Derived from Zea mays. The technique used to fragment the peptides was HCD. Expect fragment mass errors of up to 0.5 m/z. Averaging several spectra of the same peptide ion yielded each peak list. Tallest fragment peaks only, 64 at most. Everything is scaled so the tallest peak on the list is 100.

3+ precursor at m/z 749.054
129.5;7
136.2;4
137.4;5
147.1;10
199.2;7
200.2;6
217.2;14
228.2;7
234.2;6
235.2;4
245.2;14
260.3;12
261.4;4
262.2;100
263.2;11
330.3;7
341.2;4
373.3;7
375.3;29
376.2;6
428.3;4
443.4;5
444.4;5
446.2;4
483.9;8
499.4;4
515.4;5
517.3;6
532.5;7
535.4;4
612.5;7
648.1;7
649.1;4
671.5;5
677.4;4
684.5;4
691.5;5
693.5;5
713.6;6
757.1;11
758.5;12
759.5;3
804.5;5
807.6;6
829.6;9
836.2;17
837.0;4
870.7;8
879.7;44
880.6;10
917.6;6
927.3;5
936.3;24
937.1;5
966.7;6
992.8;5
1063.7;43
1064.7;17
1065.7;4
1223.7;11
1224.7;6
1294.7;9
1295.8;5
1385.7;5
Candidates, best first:
1. FNIISGTSMAC[+57.0215]PHASGVAALLK 0.99
Elemental formula: C98H161N27O29S2 | Residues the ladder does not order: F1-N2, G6-T7, G16-V17
Explained peaks:
y1+: 147.1
a2+: 234.2
b2-NH3+: 245.2
y2+: 260.3
b2+: 262.2
y3+: 373.3
b3+: 375.3
b3+ M+1: 376.2
y4+: 444.4
y10++: 483.9
y5+: 515.4
y11++: 532.5
y12++: 612.5
y13++: 648.1
y7+: 671.5
y14++: 713.6
y15++: 757.1
y8+: 758.5
y8+ M+1: 759.5
y9+: 829.6
y17++: 836.2
y18++: 879.7
y19++: 936.3
y10+: 966.7
y20++: 992.8
y11+: 1063.7
y11+ M+1: 1064.7
y12+: 1223.7
y12+ M+1: 1224.7
y13+: 1294.7
y13+ M+1: 1295.8